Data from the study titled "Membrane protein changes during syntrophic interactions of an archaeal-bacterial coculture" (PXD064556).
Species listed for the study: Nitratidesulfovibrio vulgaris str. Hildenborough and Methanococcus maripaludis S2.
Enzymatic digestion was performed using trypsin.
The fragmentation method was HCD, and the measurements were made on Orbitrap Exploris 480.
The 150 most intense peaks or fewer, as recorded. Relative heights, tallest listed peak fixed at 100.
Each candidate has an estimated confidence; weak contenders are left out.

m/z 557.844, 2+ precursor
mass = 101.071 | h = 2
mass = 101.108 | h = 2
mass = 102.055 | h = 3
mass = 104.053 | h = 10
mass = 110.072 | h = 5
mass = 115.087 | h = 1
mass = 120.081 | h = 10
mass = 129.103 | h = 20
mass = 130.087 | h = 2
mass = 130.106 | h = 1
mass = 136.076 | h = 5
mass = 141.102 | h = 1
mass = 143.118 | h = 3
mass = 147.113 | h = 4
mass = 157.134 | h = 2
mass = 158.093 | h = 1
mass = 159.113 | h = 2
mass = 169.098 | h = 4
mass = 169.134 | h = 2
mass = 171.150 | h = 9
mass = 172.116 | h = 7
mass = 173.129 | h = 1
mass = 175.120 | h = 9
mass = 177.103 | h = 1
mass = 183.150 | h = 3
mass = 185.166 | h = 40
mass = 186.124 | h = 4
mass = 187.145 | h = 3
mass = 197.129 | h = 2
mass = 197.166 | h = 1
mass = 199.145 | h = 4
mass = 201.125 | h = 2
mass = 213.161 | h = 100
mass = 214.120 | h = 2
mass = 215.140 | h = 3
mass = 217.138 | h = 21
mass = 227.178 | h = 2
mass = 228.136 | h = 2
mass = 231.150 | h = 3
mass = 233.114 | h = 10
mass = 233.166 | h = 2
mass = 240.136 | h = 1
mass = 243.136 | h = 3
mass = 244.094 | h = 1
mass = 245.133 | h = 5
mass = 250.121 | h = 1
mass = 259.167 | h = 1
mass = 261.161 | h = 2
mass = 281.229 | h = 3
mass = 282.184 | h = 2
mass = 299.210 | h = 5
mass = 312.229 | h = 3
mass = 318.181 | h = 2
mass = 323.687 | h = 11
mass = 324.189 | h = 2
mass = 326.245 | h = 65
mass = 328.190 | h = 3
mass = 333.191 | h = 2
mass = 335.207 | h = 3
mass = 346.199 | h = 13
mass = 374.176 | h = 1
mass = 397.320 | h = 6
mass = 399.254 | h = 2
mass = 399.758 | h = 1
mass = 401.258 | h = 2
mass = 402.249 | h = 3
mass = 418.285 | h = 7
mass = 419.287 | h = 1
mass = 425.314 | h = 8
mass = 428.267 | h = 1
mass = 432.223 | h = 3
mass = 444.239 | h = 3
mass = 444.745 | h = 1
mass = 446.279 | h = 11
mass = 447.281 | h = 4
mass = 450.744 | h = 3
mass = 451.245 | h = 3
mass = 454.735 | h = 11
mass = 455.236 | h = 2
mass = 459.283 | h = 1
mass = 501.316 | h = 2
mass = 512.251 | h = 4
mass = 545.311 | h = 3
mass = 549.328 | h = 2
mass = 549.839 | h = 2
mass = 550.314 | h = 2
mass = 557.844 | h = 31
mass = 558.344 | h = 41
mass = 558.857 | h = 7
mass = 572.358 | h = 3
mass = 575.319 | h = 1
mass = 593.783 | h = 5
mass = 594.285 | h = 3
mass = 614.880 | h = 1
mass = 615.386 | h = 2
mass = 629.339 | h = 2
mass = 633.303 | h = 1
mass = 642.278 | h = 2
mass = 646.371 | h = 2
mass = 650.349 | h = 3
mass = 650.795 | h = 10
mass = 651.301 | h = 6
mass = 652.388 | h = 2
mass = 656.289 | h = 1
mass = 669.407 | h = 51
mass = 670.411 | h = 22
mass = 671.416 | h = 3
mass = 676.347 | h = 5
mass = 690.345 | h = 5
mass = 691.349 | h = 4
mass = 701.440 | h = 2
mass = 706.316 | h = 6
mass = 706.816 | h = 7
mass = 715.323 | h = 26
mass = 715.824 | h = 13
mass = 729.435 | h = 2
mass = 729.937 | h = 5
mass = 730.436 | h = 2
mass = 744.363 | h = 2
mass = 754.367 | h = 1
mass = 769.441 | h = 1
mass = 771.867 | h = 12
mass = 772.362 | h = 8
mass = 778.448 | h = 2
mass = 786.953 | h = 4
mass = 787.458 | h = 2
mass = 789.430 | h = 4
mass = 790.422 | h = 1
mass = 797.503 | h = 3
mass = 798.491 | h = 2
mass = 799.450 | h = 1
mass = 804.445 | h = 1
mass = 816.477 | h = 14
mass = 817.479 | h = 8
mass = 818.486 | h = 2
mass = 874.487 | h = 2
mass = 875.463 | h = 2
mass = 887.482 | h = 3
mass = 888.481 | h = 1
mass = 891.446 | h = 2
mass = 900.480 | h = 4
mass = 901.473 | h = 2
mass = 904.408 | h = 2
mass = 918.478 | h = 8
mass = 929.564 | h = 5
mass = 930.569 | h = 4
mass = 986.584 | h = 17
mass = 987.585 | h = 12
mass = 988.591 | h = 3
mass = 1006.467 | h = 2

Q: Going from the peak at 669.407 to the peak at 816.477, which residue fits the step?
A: The spacing comes out at 147.070. That corresponds to phenylalanine (F), residue mass 147.068.

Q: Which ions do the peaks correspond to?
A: 101.108: a1; 120.081: imm F; 158.093: y1-NH3; 169.098: b2-NH3; 175.120: y1; 186.124: b2; 228.136: int(AVG); 282.184: b3-NH3; 299.210: b3; 318.181: int(GLF); 335.207: y7(2+); 402.249: y4; 418.285: a4; 419.287: a4 M+1; 428.267: b4-H2O; 446.279: b4; 447.281: b4 M+1; 501.316: y5; 549.328: precursor-NH3(2+); 557.844: precursor(2+); 558.344: precursor(2+) M+1; 572.358: y6; 669.407: y7; 670.411: y7 M+1; 671.416: y7 M+2; 799.450: y8-NH3; 816.477: y8; 817.479: y8 M+1; 818.486: y8 M+2; 929.564: y9; 930.569: y9 M+1; 986.584: y10; 987.585: y10 M+1; 988.591: y10 M+2

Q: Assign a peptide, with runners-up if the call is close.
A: KGLFPAVGAVR, probability 99%

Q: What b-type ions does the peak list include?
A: b2, b3 and b4.

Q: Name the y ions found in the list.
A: y1, y4, y5, y6, y7, y8, y9 and y10.

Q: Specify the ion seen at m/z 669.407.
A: m/z 669.407 is assigned as y7, that is, the last 7 residues (PAVGAVR), charge 1+.

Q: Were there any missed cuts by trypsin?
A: 1 altogether: after K1.